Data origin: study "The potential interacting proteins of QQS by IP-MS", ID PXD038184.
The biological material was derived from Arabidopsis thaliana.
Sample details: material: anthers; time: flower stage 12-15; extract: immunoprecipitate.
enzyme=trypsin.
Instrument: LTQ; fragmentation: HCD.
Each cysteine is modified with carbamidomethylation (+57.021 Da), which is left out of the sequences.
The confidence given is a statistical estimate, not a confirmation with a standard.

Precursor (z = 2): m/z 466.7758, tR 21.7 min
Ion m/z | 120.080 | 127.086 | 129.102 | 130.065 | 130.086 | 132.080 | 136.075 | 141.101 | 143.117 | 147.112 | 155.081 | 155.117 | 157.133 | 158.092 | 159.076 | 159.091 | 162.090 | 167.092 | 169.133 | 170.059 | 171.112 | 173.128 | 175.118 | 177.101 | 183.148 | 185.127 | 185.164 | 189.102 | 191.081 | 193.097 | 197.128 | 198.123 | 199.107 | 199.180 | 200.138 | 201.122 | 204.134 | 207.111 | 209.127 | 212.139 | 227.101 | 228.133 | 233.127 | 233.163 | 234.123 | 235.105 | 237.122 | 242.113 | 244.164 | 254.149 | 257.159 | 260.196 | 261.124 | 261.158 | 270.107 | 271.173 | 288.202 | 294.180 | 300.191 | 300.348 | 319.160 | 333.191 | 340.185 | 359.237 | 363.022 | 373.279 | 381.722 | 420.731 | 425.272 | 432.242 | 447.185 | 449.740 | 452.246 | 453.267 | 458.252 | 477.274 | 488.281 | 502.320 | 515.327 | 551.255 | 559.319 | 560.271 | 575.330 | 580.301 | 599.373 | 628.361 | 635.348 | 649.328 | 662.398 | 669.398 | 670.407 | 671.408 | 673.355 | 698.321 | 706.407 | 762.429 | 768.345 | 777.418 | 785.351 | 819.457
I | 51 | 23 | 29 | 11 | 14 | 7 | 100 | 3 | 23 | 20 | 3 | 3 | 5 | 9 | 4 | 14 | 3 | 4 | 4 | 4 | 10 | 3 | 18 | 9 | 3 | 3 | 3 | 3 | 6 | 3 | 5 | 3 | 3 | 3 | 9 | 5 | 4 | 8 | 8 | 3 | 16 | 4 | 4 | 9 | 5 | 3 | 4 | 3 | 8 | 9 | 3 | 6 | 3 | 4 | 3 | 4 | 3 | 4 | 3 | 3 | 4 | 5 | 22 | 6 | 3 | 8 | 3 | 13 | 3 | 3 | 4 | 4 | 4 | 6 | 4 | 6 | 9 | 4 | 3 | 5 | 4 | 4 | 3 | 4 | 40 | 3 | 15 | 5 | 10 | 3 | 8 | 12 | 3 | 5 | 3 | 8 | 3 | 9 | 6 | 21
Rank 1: LGYPEILK
Estimated confidence: secure, 99%
Close rivals: none close
Modifications: none | Theoretical neutral mass: 931.5379 Da | Precursor mass error: -0.9 ppm | Bond coverage: 7 of 7 | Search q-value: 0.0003 | Neutral mass: 931.537 Da | Order taken from the database: none
Peak assignments: {"129.102": "y1-H2O+", "130.086": "y1-NH3+", "136.075": "Y immonium", "143.117": "a2+", "147.112": "y1+", "171.112": "b2+", "260.196": "y2+", "300.191": "y5++", "340.185": "int. PEI", "373.279": "y3+", "381.722": "y6++", "447.185": "int. GYPE", "453.267": "int. PEIL", "502.320": "y4+", "560.271": "b5+", "599.373": "y5+", "673.355": "b6+", "762.429": "y6+", "819.457": "y7+"}